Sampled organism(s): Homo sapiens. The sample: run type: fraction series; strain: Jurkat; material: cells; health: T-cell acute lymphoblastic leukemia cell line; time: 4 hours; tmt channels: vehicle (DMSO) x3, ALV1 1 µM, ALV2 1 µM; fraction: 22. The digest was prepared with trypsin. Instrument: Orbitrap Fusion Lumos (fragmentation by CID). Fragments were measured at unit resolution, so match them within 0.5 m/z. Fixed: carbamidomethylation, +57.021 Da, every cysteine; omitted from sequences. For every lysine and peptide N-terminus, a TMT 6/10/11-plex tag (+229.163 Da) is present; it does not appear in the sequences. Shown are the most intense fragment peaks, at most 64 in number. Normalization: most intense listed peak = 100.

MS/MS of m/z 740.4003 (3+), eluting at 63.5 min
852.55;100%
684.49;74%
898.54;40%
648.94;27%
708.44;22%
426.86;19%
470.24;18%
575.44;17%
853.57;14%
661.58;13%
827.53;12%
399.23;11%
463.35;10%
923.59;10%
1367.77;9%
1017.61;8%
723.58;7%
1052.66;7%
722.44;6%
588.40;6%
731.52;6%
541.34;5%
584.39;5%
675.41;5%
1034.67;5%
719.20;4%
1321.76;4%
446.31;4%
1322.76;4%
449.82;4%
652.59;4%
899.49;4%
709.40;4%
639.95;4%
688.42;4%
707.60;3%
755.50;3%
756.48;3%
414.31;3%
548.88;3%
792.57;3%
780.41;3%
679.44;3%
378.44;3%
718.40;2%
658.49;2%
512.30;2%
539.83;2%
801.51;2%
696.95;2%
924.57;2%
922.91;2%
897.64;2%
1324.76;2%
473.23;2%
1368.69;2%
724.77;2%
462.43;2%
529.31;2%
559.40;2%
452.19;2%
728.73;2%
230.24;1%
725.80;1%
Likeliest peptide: ESAAPAAAPTAEAPPPSVVTR
How sure: 0.99
Modifications: only the fixed ones; Monoisotopic mass: 2218.1797 Da; Precursor mass error: -0.3 ppm; Share of listed intensity explained: 74%; Bonds covered: 11 of 20; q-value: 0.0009; Species: Homo sapiens; Precursor neutral mass: 2218.179 Da
Peak labels: y(8) = 852.55 | b(13)++ = 684.49 | b(8) = 898.54 | b(12)++ = 648.94 | y(8)++ = 426.86 | b(11)-H2O++ = 575.44 | y(8) isotope = 853.57 | y(13)++ = 661.58 | b(7) = 827.53 | y(9) = 923.59 | b(13) = 1367.77 | y(15)-H2O++ = 723.58 | y(10) = 1052.66 | b(4) = 588.40 | b(11)++ = 584.39 | b(13)-H2O++ = 675.41 | y(10)-H2O = 1034.67 | y(13) = 1321.76 | b(2) = 446.31 | y(13) isotope = 1322.76 | y(13)-H2O++ = 652.59 | b(8) isotope = 899.49 | b(12)-H2O++ = 639.95 | y(7) = 755.50 | b(6) = 756.48 | b(10)++ = 548.88 | y(7)++ = 378.44 | y(6) = 658.49 | b(10)-H2O++ = 539.83 | y(9) isotope = 924.57 | b(13) isotope = 1368.69